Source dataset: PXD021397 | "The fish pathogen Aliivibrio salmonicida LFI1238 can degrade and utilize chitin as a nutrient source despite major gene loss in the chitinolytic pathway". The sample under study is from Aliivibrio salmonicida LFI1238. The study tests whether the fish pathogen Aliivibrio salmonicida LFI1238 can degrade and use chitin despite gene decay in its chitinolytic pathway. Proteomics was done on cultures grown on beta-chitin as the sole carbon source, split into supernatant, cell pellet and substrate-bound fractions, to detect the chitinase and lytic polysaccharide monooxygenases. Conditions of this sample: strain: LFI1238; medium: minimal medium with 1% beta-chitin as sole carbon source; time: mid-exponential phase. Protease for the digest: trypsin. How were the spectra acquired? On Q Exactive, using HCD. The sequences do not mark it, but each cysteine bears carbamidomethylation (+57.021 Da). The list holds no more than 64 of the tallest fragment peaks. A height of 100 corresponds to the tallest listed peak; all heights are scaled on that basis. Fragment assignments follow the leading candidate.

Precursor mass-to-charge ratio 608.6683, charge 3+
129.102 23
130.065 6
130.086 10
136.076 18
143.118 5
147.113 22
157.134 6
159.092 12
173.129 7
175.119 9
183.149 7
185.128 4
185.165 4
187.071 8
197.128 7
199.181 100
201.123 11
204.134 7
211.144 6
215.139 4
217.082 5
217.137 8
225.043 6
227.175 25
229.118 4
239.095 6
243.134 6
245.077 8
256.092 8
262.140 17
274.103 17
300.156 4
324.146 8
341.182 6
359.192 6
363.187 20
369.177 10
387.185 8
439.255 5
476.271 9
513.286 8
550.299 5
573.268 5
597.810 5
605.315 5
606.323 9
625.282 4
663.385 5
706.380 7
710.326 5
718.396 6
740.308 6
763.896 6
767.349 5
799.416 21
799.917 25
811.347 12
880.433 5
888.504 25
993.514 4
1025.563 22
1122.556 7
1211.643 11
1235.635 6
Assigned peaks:
- y1, 147.113
- y2, 262.140
- y3, 363.187
- y4, 476.271
- y5, 605.315
- y6, 718.396
- y8, 888.504
- y9, 1025.563
- y9²⁺, 513.286
- y10, 1211.643
- y10²⁺, 606.323
- y12²⁺, 706.380
- y13²⁺, 763.896
- y14²⁺, 799.416
- b2, 227.175
- b9, 993.514
- y1-H2O, 129.102
- y1-NH3, 130.086
- y10-NH3²⁺, 597.810
- a2, 199.181
- int IA-CO, 157.134
- int SI-CO, 173.129
- int IA, 185.128
- int AD, 187.071
- int IT-H2O, 197.128
- int SI, 201.123
- int IT, 215.139
- int TD, 217.082
- int LE, 243.134
- int ADS-H2O, 256.092
- int ADS, 274.103
- int IAD, 300.156
- int WH, 324.146
- int IADS, 387.185
- imm W, 159.092
- y14²⁺+i, 799.917
Rank 1: LIADSIWHGLLEITDK (99%)
Formula: C84H134N20O25; Theoretical neutral mass: 1822.9829 Da; Error: +0.1 ppm; Share of listed intensity explained: 72%; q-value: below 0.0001; Protein match: Zinc ribbon-containing protein (VSAL_I0991, B6EIN3); Position in protein: 81-96; Taxon: Aliivibrio salmonicida; Stretches of unproven order: S5-I6